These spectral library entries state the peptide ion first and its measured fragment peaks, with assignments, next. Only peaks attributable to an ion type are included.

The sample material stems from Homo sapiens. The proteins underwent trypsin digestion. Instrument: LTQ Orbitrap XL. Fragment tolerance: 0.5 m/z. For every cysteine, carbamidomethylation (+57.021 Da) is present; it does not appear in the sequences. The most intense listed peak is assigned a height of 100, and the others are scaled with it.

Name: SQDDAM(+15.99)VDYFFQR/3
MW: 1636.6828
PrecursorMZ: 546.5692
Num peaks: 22
332.72 15 b6^2
380.79 20 y5^2
438.34 15 y6^2
439.82 18 b8^2
446.40 14 b4
450.38 100 y3
451.34 12 y3 M+1
488.13 12 y7^2
517.43 25 b5
521.41 36 b9^2
586.13 14 b10-18^2
594.90 18 b10^2
597.50 71 y4
598.55 20 y4 M+1
646.45 16 b6-18
664.43 58 b6
760.63 46 y5
763.51 17 b7
875.69 25 y6
878.48 48 b8
879.56 13 b8 M+1
1041.61 21 b9
Match probability: 0.99

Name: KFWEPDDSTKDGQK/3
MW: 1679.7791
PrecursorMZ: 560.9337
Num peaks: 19
332.24 20 y3
382.28 18 y7^2
439.97 32 y8^2
447.24 8 y4
546.10 32 y10^2
574.44 5 b4-17
575.42 5 y5
591.42 10 b4
601.52 8 y11-18^2
610.60 6 y11^2
703.71 41 y12^2
763.55 5 y7
768.22 20 b13^2 or y13-18^2
777.32 100 y13^2
803.60 12 b6
804.80 5 b6 M+1
918.61 9 b7
1090.75 16 y10
1091.83 8 y10 M+1
Match probability: 0.99

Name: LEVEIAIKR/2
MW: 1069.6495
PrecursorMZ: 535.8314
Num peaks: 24
175.16 7 y1
215.06 25 a2
243.15 50 b2
300.78 6 y5^2
303.29 8 y2
342.31 17 b3
414.96 100 y7^2
416.41 17 y3
417.42 5 y3 M+1
470.40 14 y4-17 or y8-18^2
471.26 16 b4
479.75 25 y8^2
487.48 52 y4
488.60 11 y4 M+1
526.82 12 precursor-18^2
584.56 7 b5
600.57 45 y5
601.76 16 y5 M+1
655.57 6 b6
729.67 51 y6
730.68 17 y6 M+1
768.69 5 b7
828.74 63 y7
829.75 29 y7 M+1
Match probability: 0.99

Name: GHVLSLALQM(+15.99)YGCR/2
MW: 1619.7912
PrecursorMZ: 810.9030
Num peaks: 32
294.16 38 b3
392.21 27 y3
407.43 16 b4
476.42 19 b5-18
555.38 47 y4
579.58 16 a6
589.49 37 b6-18
607.52 51 b6
608.54 16 b6 M+1
660.54 16 b7-18
678.54 69 b7
679.61 19 b7 M+1
702.47 61 y5
703.41 17 y5 M+1
791.73 77 b8
830.55 81 y6
831.52 33 y6 M+1
919.85 41 b9
943.64 71 y7
944.70 38 y7 M+1
1014.75 100 y8
1015.75 47 y8 M+1
1066.84 23 b10
1127.86 29 y9
1128.87 20 y9 M+1
1214.87 51 y10
1215.82 40 y10 M+1
1229.94 28 b11
1230.90 27 b11 M+1
1328.01 41 y11
1328.91 20 y11 M+1
1427.09 18 y12
Match probability: 0.99